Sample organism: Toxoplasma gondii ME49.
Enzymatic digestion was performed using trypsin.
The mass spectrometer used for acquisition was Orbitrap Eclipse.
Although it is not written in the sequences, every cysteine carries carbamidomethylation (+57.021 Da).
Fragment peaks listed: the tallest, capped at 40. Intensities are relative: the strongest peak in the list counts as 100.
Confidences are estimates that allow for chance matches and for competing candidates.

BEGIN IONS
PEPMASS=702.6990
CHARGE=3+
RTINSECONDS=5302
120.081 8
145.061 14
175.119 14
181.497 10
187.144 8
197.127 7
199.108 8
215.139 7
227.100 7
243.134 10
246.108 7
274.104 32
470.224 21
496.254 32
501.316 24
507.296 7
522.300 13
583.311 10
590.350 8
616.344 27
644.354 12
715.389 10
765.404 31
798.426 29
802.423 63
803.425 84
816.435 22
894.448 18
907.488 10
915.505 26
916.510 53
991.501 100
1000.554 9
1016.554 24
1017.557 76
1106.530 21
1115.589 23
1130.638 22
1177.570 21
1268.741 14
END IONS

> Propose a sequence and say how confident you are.
1) AHPGPLAATLADPEGWALYR	0.99

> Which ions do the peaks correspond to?
y1	175.119
y4	522.300
y6	765.404
y7	894.448
y8	991.501
y8(2+)	496.254
y9	1106.530
y10	1177.570
b7	644.354
b8	715.389
b9	816.435
b11	1000.554
b12	1115.589
b9-18	798.426
int(PGPLAA)	507.296

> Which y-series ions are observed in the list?
y1, y4, y6, y7, y8, y9 and y10.